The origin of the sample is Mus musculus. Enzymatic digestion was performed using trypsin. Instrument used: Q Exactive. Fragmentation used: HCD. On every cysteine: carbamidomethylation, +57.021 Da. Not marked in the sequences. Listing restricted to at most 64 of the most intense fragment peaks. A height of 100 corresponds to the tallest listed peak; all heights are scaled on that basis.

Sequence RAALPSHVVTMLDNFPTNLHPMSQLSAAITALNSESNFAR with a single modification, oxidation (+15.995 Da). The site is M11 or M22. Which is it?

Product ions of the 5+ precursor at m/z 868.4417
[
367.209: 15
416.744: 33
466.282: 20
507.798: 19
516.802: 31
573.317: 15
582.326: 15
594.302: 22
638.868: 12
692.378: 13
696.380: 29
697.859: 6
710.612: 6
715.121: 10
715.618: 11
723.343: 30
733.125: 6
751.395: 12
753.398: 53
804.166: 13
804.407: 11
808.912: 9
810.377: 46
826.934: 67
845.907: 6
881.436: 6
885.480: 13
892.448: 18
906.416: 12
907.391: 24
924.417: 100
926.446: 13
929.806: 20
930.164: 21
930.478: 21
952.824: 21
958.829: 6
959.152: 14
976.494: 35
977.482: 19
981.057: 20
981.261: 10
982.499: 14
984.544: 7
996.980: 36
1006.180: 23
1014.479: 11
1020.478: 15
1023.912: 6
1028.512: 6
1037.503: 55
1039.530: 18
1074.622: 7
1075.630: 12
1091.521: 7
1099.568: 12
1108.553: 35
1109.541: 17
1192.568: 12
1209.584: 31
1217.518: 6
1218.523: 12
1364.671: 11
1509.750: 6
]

Modification site M22, peptide RAALPSHVVTMLDNFPTNLHPM(+15.99)SQLSAAITALNSESNFAR. For b13^2+ at 696.380, b14^2+ at 753.398 and b15^2+ at 826.934, M22 gives a match and placement on M11 gives none.

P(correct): 99%
Assigned peaks:
y8 924.42
b15^2+ 826.93
y9 1037.50
b14^2+ 753.40
y7 810.38
y10 1108.55
b8^2+ 416.74
y11 1209.58
b10^2+ 516.80
y6 723.34
b13^2+ 696.38
y8-NH3 907.39
b28^3+ 1006.18
y5 594.30
b25^3+ 929.81
b9^2+ 466.28
b10-H2O^2+ 507.80
b11^2+ 582.33
y9-NH3 1020.48
b11-H2O^2+ 573.32
b7^2+ 367.21
b27^3+ 982.50
y11-NH3 1192.57
b12^2+ 638.87
y8-H2O 906.42
b20-NH3^2+ 1099.57
y10-NH3 1091.52
b26^3+ 958.83